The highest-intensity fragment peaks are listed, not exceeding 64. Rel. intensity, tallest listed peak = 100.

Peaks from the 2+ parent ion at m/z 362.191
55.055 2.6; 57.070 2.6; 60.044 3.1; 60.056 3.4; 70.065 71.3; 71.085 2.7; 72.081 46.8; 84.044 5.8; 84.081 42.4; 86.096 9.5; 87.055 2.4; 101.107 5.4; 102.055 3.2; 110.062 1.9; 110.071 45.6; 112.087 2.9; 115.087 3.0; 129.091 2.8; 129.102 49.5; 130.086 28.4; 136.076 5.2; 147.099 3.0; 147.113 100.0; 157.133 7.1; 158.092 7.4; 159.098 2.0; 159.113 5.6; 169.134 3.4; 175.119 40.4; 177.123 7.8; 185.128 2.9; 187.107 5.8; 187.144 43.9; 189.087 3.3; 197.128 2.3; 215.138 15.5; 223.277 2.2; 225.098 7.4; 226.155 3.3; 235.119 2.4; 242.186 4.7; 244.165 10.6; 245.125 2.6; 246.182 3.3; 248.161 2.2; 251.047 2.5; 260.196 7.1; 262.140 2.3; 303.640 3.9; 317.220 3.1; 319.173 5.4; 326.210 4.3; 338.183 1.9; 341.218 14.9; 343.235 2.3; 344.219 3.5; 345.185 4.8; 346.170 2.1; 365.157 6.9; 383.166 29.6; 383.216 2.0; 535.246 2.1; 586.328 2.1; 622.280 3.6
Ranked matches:
1. HSSAPPK | 98%
Modified residues: none
Monoisotopic mass: 722.3711 Da
Explained intensity: 57%
Bonds covered: 4 of 6
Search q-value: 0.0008
Identified fragments: 60.044: imm(S), 70.065: imm(P), 84.081: imm(K-NH3), 101.107: imm(K), 110.071: imm(H), 129.102: y1-H2O, 130.086: y1-NH3, 147.113: y1, 225.098: b2, 226.155: y2-H2O, 244.165: y2, 341.218: y3, 365.157: b4-H2O, 383.166: b4

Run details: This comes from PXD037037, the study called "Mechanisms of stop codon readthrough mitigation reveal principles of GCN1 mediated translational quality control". The study's record names Caenorhabditis elegans and Homo sapiens. Protease for the digest: trypsin. Instrument and fragmentation method: Q Exactive HF, HCD.